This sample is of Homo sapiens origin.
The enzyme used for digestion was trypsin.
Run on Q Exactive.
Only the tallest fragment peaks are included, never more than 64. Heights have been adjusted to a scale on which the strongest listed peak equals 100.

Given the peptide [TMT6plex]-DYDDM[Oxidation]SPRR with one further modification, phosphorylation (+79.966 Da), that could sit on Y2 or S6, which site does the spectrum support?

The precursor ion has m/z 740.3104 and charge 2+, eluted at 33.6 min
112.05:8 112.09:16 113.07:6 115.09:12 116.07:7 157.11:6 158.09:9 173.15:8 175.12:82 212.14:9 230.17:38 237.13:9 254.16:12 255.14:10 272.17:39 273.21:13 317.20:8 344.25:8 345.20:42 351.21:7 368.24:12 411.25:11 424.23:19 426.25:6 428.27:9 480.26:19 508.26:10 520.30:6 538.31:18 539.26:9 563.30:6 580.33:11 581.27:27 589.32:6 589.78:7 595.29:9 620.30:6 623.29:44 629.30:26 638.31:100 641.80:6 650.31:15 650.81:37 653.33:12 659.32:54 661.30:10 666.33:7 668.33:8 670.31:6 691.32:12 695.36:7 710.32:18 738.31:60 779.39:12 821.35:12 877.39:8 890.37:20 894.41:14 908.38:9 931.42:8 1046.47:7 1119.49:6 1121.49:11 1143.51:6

The position is S6, as in [TMT6plex]-DYDDM[Oxidation]S[Phospho]PRR. The modification must be on S6, not on Y2, to fit b2 at 508.26, b3 at 623.29 and b4 at 738.31.

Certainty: fairly confident
Other contenders: [TMT6plex]-DYDDM[Oxidation]S[Phospho]RPR [doubtful]
Marked peaks, assuming the first:
175.12  y1
738.31  b4
623.29  b3
345.20  b1
230.17  cleaved tag
480.26  a2
710.32  a4
112.09  imm. R-NH3
821.35  b5-CH4SO
691.32  parent-H3PO4++
411.25  y3-NH3
508.26  b2
158.09  y1-NH3
595.29  a3
428.27  y3
317.20  a1
157.11  y1-H2O